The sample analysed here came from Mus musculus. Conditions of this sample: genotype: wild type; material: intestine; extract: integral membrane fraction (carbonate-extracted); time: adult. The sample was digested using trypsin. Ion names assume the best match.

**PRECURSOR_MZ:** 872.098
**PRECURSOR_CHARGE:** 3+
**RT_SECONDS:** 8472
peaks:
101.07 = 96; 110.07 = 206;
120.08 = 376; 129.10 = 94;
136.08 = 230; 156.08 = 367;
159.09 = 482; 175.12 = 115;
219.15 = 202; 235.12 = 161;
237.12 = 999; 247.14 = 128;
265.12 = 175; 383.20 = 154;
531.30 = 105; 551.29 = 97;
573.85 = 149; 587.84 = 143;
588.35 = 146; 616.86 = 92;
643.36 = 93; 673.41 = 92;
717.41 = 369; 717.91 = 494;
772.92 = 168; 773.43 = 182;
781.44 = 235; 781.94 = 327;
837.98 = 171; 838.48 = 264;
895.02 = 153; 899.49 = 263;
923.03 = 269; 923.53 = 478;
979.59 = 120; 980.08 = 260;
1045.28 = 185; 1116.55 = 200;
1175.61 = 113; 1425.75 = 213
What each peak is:
| m/z | ion |
|---|---|
| 110.07 | H immonium |
| 120.08 | F immonium |
| 136.08 | Y immonium |
| 156.08 | y1 |
| 159.09 | W immonium |
| 237.12 | a2 |
| 265.12 | b2 |
| 383.20 | y4 |
| 643.36 | y6 |
| 1116.55 | y10 |
| 1425.75 | y13 |
Rank 1: TYWDLEFPHPVLPNFDFIGGLH (prob. 0.80)
Precursor neutral mass: 2613.272 Da